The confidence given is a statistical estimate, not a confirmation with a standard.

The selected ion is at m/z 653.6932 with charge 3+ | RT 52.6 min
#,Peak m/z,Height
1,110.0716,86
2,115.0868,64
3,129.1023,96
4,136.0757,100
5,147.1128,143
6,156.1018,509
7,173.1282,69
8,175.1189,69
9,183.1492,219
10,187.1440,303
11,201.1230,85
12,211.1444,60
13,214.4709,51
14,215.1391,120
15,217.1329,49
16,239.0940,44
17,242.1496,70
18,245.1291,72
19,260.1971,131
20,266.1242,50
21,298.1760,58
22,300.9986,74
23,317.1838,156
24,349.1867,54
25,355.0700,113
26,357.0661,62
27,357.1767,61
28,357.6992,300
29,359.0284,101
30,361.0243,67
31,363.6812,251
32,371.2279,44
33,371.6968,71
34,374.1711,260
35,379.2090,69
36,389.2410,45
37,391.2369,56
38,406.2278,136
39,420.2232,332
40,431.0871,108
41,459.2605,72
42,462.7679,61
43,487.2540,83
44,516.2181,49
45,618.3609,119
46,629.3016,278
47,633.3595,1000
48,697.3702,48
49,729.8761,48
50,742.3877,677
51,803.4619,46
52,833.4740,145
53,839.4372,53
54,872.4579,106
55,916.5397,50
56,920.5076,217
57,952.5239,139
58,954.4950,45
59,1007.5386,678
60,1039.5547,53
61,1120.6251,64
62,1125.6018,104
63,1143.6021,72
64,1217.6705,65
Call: LSYHQLPISSK(lac)PFEIK (highly likely, 90%)
Error: +3.3 ppm
Share of listed intensity explained: 64%
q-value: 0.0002
Neutral mass: 1958.058 Da
Order not fixed by the main ion series: L1-S2, Y3-Q5, P12-F13
Peak annotations:
110.0716	immonium H
129.1023	y1-H2O+
136.0757	immonium Y
147.1128	y1+
173.1282	a2+
183.1492	internal LP-CO
201.1230	b2+
211.1444	internal LP
217.1329	internal PF-CO
242.1496	internal QL
245.1291	internal PF
260.1971	y2+
266.1242	internal HQ
298.1760	internal K(lac)P
317.1838	y5++
371.2279	y3-H2O+
371.6968	b6++
374.1711	internal PFE
379.2090	internal HQL
389.2410	y3+
420.2232	b7++
487.2540	internal PFEI
516.2181	internal SYHQ
629.3016	b5+
633.3595	y5+
742.3877	b6+
833.4740	y6+
839.4372	b7+
920.5076	y7+
952.5239	b8+
1007.5386	y8+
1039.5547	b9+
1120.6251	y9+
1217.6705	y10+

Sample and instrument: In terms of species, the sample is from Frankliniella sp. BIOUG14947-G11. Digestion enzyme: trypsin. Spectra were acquired by HCD fragmentation; the instrument was Q Exactive HF.